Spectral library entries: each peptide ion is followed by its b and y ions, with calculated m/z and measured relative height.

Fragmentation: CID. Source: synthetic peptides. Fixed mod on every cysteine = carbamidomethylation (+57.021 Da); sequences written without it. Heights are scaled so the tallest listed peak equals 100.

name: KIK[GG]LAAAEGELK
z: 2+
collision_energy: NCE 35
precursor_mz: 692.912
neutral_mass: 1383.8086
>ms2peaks
picco 242.186: 10 (b2)
picco 260.197: 30 (y2)
picco 359.193: 1 (y7^2+)
picco 370.245: 4 (b6^2+)
picco 389.239: 5 (y3)
picco 405.763: 1 (b7^2+)
picco 446.261: 43 (y4)
picco 451.253: 4 (y9^2+)
picco 470.285: 3 (b8^2+)
picco 484.324: 29 (b3)
picco 498.795: 7 (b9^2+)
picco 563.317: 23 (b10^2+)
picco 572.322: 35 (y10^2+)
picco 575.304: 23 (y5)
picco 597.408: 36 (b4)
picco 619.859: 11 (b11^2+)
picco 628.864: 98 (y11^2+)
picco 646.341: 29 (y6)
picco 668.445: 28 (b5)
picco 717.378: 43 (y7)
picco 739.482: 24 (b6)
picco 788.415: 91 (y8)
picco 810.520: 19 (b7)
picco 901.499: 100 (y9)
picco 939.562: 39 (b8)
picco 996.584: 7 (b9)
picco 1125.626: 74 (b10)
picco 1143.637: 58 (y10)
picco 1238.710: 42 (b11)
picco 1256.721: 29 (y11)
//

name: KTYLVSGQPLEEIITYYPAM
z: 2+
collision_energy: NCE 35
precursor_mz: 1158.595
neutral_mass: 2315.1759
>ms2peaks
picco 393.213: 3 (b3)
picco 481.212: 49 (y4)
picco 506.297: 4 (b4)
picco 605.366: 19 (b5)
picco 608.832: 1 (b11^2+)
picco 644.275: 9 (y5)
picco 673.354: 1 (b12^2+)
picco 692.398: 13 (b6)
picco 729.896: 6 (b13^2+)
picco 745.323: 12 (y6)
picco 749.419: 9 (b7)
picco 786.438: 3 (b14^2+)
picco 836.961: 4 (b15^2+)
picco 858.407: 12 (y7)
picco 877.478: 45 (b8)
picco 918.493: 19 (b16^2+)
picco 971.491: 7 (y8)
picco 974.531: 9 (b9)
picco 1000.025: 43 (b17^2+)
picco 1048.551: 12 (b18^2+)
picco 1084.070: 22 (b19^2+)
picco 1087.615: 10 (b10)
picco 1100.533: 7 (y9)
picco 1216.657: 12 (b11)
picco 1229.576: 3 (y10)
picco 1342.660: 3 (y11)
picco 1345.700: 10 (b12)
picco 1439.713: 22 (y12)
picco 1458.784: 22 (b13)
picco 1567.771: 3 (y13)
picco 1571.868: 52 (b14)
picco 1624.793: 3 (y14)
picco 1672.916: 26 (b15)
picco 1711.825: 6 (y15)
picco 1810.893: 3 (y16)
picco 1835.979: 71 (b16)
picco 1999.042: 100 (b17)
//

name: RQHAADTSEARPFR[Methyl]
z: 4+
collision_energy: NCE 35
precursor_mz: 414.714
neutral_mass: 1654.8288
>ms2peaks
picco 143.087: 2 (b2^2+)
picco 189.135: 5 (y1)
picco 211.617: 21 (b3^2+)
picco 217.132: 2 (y3^2+)
picco 220.803: 1 (y5^3+)
picco 247.135: 33 (b4^2+)
picco 282.654: 16 (b5^2+)
picco 285.167: 7 (b2)
picco 326.510: 1 (y8^3+)
picco 330.701: 100 (y5^2+)
picco 340.167: 16 (b6^2+)
picco 388.532: 2 (y10^3+)
picco 390.691: 6 (b7^2+)
picco 395.222: 6 (y6^2+)
picco 408.534: 13 (b11^3+)
picco 422.226: 40 (b3)
picco 433.256: 5 (y3)
picco 434.207: 4 (b8^2+)
picco 438.738: 8 (y7^2+)
picco 457.897: 9 (y12^3+)
picco 489.262: 54 (y8^2+)
picco 489.908: 5 (b13^3+)
picco 493.263: 4 (b4)
picco 498.728: 18 (b9^2+)
picco 500.583: 2 (y13^3+)
picco 534.247: 1 (b10^2+)
picco 546.775: 87 (y9^2+)
picco 564.300: 10 (b5)
picco 582.294: 84 (y10^2+)
picco 617.812: 27 (y11^2+)
picco 679.327: 2 (b6)
picco 686.342: 1 (y12^2+)
//

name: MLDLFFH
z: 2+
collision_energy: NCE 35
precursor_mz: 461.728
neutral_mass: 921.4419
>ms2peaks
picco 156.077: 2 (y1)
picco 245.132: 33 (b2)
picco 303.145: 4 (y2)
picco 360.159: 12 (b3)
picco 396.208: 4 (y6^2+)
picco 450.214: 14 (y3)
picco 473.243: 2 (b4)
picco 563.298: 9 (y4)
picco 620.311: 2 (b5)
picco 678.325: 100 (y5)
picco 767.380: 1 (b6)
picco 791.409: 19 (y6)
//

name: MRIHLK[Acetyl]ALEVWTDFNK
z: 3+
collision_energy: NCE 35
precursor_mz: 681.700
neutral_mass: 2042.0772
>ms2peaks
picco 261.156: 3 (y2)
picco 262.129: 1 (y4^2+)
picco 288.149: 1 (b2)
picco 312.653: 1 (y5^2+)
picco 326.192: 4 (b5^2+)
picco 401.233: 1 (b3)
picco 405.693: 2 (y6^2+)
picco 408.224: 8 (y3)
picco 411.244: 27 (b6^2+)
picco 446.763: 61 (b7^2+)
picco 455.227: 3 (y7^2+)
picco 503.305: 20 (b8^2+)
picco 519.748: 2 (y8^2+)
picco 523.251: 10 (y4)
picco 538.292: 15 (b4)
picco 567.826: 100 (b9^2+)
picco 576.290: 4 (y9^2+)
picco 611.809: 2 (y10^2+)
picco 617.360: 38 (b10^2+)
picco 624.299: 28 (y5)
picco 651.376: 16 (b5)
picco 696.862: 6 (y11^2+)
picco 710.400: 17 (b11^2+)
picco 753.404: 8 (y12^2+)
picco 760.924: 10 (b12^2+)
picco 810.378: 55 (y6)
picco 818.437: 16 (b13^2+)
picco 821.481: 8 (b6)
picco 821.933: 5 (y13^2+)
picco 891.972: 14 (b14^2+)
picco 892.519: 18 (b7)
picco 909.446: 25 (y7)
picco 948.993: 7 (b15^2+)
picco 956.526: 2 (y15^2+)
picco 1005.603: 4 (b8)
picco 1038.489: 21 (y8)
picco 1134.645: 5 (b9)
picco 1151.573: 9 (y9)
picco 1222.610: 7 (y10)
picco 1233.714: 4 (b10)
//

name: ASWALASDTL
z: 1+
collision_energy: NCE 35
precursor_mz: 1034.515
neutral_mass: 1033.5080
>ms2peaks
picco 416.193: 3 (b4)
picco 506.246: 2 (y5)
picco 529.277: 14 (b5)
picco 600.314: 30 (b6)
picco 619.330: 10 (y6)
picco 687.346: 13 (b7)
picco 690.367: 5 (y7)
picco 802.373: 27 (b8)
picco 876.446: 6 (y8)
picco 903.421: 100 (b9)
//

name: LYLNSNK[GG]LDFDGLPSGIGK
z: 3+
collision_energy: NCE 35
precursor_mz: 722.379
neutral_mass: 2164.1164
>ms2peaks
picco 277.155: 16 (b2)
picco 279.666: 2 (y6^2+)
picco 374.240: 2 (y4)
picco 390.239: 6 (b3)
picco 461.272: 3 (y5)
picco 474.251: 1 (b7^2+)
picco 495.766: 5 (y10^2+)
picco 504.282: 5 (b4)
picco 530.793: 2 (b8^2+)
picco 553.280: 2 (y11^2+)
picco 558.325: 100 (y6)
picco 588.306: 13 (b9^2+)
picco 591.314: 4 (b5)
picco 609.822: 5 (y12^2+)
picco 661.841: 7 (b10^2+)
picco 671.409: 11 (y7)
picco 705.357: 4 (b6)
picco 728.430: 25 (y8)
picco 730.891: 5 (y13^2+)
picco 747.865: 8 (b12^2+)
picco 787.912: 10 (y14^2+)
picco 804.407: 22 (b13^2+)
picco 831.428: 10 (y15^2+)
picco 843.457: 23 (y9)
picco 852.933: 2 (b14^2+)
picco 888.450: 48 (y16^2+)
picco 896.449: 2 (b15^2+)
picco 924.960: 2 (b16^2+)
picco 944.992: 60 (y17^2+)
picco 947.495: 8 (b7)
picco 981.502: 4 (b17^2+)
picco 990.525: 17 (y10)
picco 1010.013: 1 (b18^2+)
picco 1026.523: 4 (y18^2+)
picco 1060.579: 6 (b8)
picco 1105.552: 13 (y11)
picco 1175.605: 4 (b9)
picco 1218.636: 4 (y12)
//

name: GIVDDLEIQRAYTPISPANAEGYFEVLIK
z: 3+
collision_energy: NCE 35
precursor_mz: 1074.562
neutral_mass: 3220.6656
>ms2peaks
picco 373.281: 2 (y3)
picco 472.349: 2 (y4)
picco 570.306: 2 (b10^2+)
picco 601.392: 2 (y5)
picco 605.825: 2 (b11^2+)
picco 687.357: 3 (b12^2+)
picco 725.882: 15 (y13^2+)
picco 737.880: 11 (b13^2+)
picco 742.362: 2 (b7)
picco 748.460: 5 (y6)
picco 769.398: 19 (y14^2+)
picco 786.407: 4 (b14^2+)
picco 842.949: 4 (b15^2+)
picco 855.446: 4 (b8)
picco 874.467: 100 (y16^2+)
picco 886.465: 13 (b16^2+)
picco 911.524: 3 (y7)
picco 924.991: 51 (y17^2+)
picco 934.991: 2 (b17^2+)
picco 968.545: 11 (y8)
picco 970.510: 5 (b18^2+)
picco 983.504: 2 (b9)
picco 1006.522: 5 (y18^2+)
picco 1027.531: 3 (b19^2+)
picco 1042.041: 3 (y19^2+)
picco 1063.050: 6 (b20^2+)
picco 1097.588: 10 (y9)
picco 1120.092: 10 (y20^2+)
picco 1127.571: 2 (b21^2+)
picco 1139.605: 7 (b10)
picco 1156.082: 1 (b22^2+)
picco 1168.625: 7 (y10)
picco 1184.121: 7 (y21^2+)
picco 1210.643: 9 (b11)
picco 1237.614: 5 (b23^2+)
picco 1240.663: 4 (y22^2+)
picco 1282.668: 5 (y11)
picco 1305.184: 4 (y23^2+)
picco 1311.148: 5 (b24^2+)
picco 1353.705: 2 (y12)
picco 1361.726: 2 (y24^2+)
picco 1373.706: 28 (b12)
picco 1375.669: 10 (b25^2+)
picco 1425.203: 5 (b26^2+)
picco 1450.758: 28 (y13)
picco 1474.754: 44 (b13)
picco 1476.753: 15 (y26^2+)
picco 1481.745: 4 (b27^2+)
picco 1537.790: 15 (y14)
picco 1538.287: 17 (b28^2+)
picco 1684.891: 5 (b15)
picco 1747.927: 7 (y16)
picco 1771.922: 4 (b16)
picco 1848.974: 1 (y17)
//

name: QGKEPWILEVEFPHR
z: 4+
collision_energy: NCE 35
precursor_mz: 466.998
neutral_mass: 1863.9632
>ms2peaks
picco 156.593: 3 (y2^2+)
picco 175.119: 7 (y1)
picco 205.119: 20 (y3^2+)
picco 229.119: 6 (y5^3+)
picco 278.653: 30 (y4^2+)
picco 305.156: 1 (y7^3+)
picco 312.178: 9 (y2)
picco 343.174: 47 (y5^2+)
picco 363.682: 9 (b6^2+)
picco 380.545: 16 (y9^3+)
picco 392.709: 39 (y6^2+)
picco 409.231: 86 (y3)
picco 420.224: 24 (b7^2+)
picco 443.225: 3 (b4)
picco 457.230: 51 (y7^2+)
picco 474.922: 7 (y11^3+)
picco 476.766: 6 (b8^2+)
picco 513.772: 100 (y8^2+)
picco 540.278: 2 (b5)
picco 541.287: 13 (b9^2+)
picco 556.299: 31 (y4)
picco 560.635: 1 (y13^3+)
picco 564.291: 2 (b14^3+)
picco 570.314: 39 (y9^2+)
picco 579.642: 12 (y14^3+)
picco 590.822: 5 (b10^2+)
picco 655.343: 31 (b11^2+)
picco 663.354: 4 (y10^2+)
picco 685.342: 13 (y5)
picco 711.880: 4 (y11^2+)
picco 726.357: 6 (b6)
picco 728.877: 3 (b12^2+)
picco 784.410: 9 (y6)
picco 839.441: 5 (b7)
picco 840.449: 2 (y13^2+)
picco 913.453: 2 (y7)
//

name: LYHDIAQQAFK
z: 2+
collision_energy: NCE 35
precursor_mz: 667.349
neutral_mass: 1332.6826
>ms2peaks
picco 277.155: 1 (b2)
picco 294.181: 2 (y2)
picco 365.218: 3 (y3)
picco 414.214: 11 (b3)
picco 421.214: 1 (b7^2+)
picco 493.277: 3 (y4)
picco 520.762: 3 (b9^2+)
picco 529.241: 100 (b4)
picco 594.296: 1 (b10^2+)
picco 610.807: 10 (y10^2+)
picco 621.336: 5 (y5)
picco 642.325: 10 (b5)
picco 692.373: 16 (y6)
picco 713.362: 4 (b6)
picco 805.457: 11 (y7)
picco 841.420: 4 (b7)
picco 920.484: 28 (y8)
picco 969.479: 3 (b8)
picco 1040.516: 5 (b9)
picco 1057.542: 8 (y9)
picco 1187.584: 5 (b10)
//

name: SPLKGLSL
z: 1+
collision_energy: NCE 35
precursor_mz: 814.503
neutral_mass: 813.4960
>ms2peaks
picco 298.176: 12 (b3)
picco 426.271: 23 (b4)
picco 483.293: 13 (b5)
picco 517.334: 37 (y5)
picco 596.377: 100 (b6)
picco 630.419: 17 (y6)
picco 683.409: 70 (b7)
picco 727.471: 3 (y7)
//

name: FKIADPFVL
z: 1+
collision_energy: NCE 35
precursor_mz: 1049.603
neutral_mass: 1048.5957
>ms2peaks
picco 389.255: 3 (b3)
picco 460.292: 2 (b4)
picco 475.292: 11 (y4)
picco 575.319: 63 (b5)
picco 590.318: 3 (y5)
picco 661.356: 1 (y6)
picco 672.372: 1 (b6)
picco 774.440: 2 (y7)
picco 819.440: 13 (b7)
picco 918.508: 100 (b8)
//